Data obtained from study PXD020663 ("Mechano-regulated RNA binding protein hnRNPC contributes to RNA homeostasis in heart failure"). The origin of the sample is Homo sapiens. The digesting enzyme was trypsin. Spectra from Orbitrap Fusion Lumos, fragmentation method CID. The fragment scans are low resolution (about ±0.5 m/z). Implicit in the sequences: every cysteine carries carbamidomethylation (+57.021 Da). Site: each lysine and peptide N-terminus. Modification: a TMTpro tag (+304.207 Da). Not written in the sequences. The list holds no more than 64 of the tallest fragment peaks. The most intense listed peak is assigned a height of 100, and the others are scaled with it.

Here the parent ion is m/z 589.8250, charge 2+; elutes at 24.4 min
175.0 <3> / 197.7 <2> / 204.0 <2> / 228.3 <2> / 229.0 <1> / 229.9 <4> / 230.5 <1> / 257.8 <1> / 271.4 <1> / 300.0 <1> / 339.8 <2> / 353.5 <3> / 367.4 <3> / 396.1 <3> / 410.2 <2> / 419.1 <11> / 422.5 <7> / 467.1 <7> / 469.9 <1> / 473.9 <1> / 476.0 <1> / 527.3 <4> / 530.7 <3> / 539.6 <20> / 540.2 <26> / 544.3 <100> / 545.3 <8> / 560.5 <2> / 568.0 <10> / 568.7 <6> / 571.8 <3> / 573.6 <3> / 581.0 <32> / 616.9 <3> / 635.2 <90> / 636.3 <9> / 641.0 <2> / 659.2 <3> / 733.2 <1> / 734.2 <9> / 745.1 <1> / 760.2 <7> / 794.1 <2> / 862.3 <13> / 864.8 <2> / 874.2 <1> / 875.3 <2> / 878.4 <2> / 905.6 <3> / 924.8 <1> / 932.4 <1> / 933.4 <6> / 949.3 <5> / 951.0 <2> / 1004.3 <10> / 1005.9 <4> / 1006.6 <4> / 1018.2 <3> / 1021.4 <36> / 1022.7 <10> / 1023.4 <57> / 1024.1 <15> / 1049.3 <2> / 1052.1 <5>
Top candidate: NTDVQAAR
Estimated confidence: very high, 99%
Modifications: only the fixed ones; Share of listed intensity explained: 51%; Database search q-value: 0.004; Protein: Carnitine O-palmitoyltransferase 1, muscle isoform (CPT1B, Q92523); Stretches of unproven order: none
Ions assigned:
y1 +R: 175.0
y5: 544.3
y6 +D: 659.2
y7 +T: 760.2
b1 +N: 419.1
b3 +TD: 635.2
b4 +V: 734.2
b5 +Q: 862.3
b6 +A: 933.4
b7 +A: 1004.3
precursor-H2O 2+: 581.0
y5 M+1: 545.3
b3 M+1: 636.3